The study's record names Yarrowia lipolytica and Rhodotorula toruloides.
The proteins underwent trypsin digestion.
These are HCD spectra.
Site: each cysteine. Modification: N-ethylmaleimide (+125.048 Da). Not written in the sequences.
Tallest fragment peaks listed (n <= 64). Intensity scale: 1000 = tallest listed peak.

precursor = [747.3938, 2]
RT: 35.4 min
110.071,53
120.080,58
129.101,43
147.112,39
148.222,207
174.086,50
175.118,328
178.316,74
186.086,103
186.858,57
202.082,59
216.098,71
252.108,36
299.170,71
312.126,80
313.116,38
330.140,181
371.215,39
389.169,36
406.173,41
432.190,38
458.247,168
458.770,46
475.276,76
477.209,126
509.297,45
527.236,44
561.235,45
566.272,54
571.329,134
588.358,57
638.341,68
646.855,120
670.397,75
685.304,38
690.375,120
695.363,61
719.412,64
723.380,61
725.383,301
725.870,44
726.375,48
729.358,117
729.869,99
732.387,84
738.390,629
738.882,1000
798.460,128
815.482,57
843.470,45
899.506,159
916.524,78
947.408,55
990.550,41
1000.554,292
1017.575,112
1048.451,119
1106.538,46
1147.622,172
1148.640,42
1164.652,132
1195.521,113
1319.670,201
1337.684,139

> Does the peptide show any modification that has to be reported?
Nope.

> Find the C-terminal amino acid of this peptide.
Residue: arginine (R).

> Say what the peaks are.
120.080 = imm(F), 174.086 = a2, 175.118 = y1, 202.082 = b2, 216.098 = internal-SQ, 312.126 = b3-H2O, 313.116 = b3-NH3, 330.140 = b3, 371.215 = y3-NH3, 458.247 = y4-NH3, 458.770 = y8 2+, 475.276 = y4, 477.209 = b4, 509.297 = y9 2+, 561.235 = b5-NH3, 571.329 = y5-NH3, 588.358 = y5, 638.341 = y11-NH3 2+, 646.855 = y11 2+, 670.397 = y6-NH3, 690.375 = y12 2+, 738.390 = p-H2O 2+, 738.882 = p-NH3 2+, 798.460 = y7-NH3, 815.482 = y7, 899.506 = y8-NH3, 916.524 = y8, 1000.554 = y9-NH3, 1017.575 = y9, 1106.538 = b10, 1147.622 = y10-NH3, 1164.652 = y10, 1319.670 = b12

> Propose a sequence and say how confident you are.
1) NSQFTTQVISGRR - confident